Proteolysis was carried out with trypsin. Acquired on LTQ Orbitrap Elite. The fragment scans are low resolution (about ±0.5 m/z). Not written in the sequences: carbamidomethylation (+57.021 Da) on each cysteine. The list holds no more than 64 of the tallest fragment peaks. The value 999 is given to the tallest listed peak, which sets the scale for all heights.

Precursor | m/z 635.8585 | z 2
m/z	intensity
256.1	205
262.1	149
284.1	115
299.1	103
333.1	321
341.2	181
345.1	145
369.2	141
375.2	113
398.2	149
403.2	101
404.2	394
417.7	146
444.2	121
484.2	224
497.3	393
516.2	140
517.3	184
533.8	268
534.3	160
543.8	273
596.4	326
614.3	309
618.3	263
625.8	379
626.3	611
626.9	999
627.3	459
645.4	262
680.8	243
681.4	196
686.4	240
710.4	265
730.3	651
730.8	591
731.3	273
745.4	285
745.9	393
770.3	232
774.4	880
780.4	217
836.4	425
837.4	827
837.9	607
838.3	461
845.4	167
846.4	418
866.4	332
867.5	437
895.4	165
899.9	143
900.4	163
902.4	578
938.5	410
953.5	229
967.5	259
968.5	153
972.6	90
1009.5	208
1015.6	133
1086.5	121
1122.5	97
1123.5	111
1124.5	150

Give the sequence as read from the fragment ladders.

Converting the precursor at m/z 635.8585 (2+) to neutral mass gives 1269.702 Da.

The y series is read from the C-terminus and starts from water plus a proton (19.018):
y2 262.1: +243.1 = a gap (could be D + K/Q, or E + N, or G + W, or R + S, in either order)
y3 333.1: +71.0 = A
y4 404.2: +71.1 = A
y5 517.3: +113.1 = L/I
y6 645.4: +128.1 = K/Q
y7 774.4: +129.0 = E
y8 902.4: +128.0 = K/Q
y9 1015.6: +113.2 = L/I
y10 1086.5: +70.9 = A
Gap between the last y ion and the whole peptide (MH+): 184.2 = a gap (could be A + L/I, or P + S, in either order)

b fragments, read from the N-terminus, starting with one proton (1.007):
b(n) 256.1: +255.1 = a gap (could be R + V, in either order)
b(n) 369.2: +113.1 = L/I
b(n) 497.3: +128.1 = K/Q
b(n) 626.3: +129.0 = E
b(n) 867.5: +241.2 = a gap (could be K/Q + L/I, in either order)
b(n) 938.5: +71.0 = A
b(n) 1009.5: +71.0 = A
Beyond the last b ion, up to the whole peptide (MH+, less water): 243.2 = a gap (could be D + K/Q, or E + N, or G + W, or R + S, in either order)

So far the sequence reads <gap 184.2>AL(K/Q)E(K/Q)LAA<gap 243.1>, with masses in place of the unread parts. L = Leu or Ile.

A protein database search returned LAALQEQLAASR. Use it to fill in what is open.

The gap of 184.2 is LA, calculated 184.121.
The gap of 243.1 is SR, calculated 243.133.
The peptide's calculated mass is 1269.704 Da.

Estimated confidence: confident
Fragment ions: 626.9 -> p-H2O++; 774.4 -> y7; 626.3 -> b6; 902.4 -> y8; 867.5 -> b8; 938.5 -> b9; 404.2 -> y4; 497.3 -> b5; 333.1 -> y3; 543.8 -> y10++; 645.4 -> y6; 1009.5 -> b10; 256.1 -> b3; 517.3 -> y5; 341.2 -> a4; 262.1 -> y2; 369.2 -> b4; 1015.6 -> y9; 1086.5 -> y10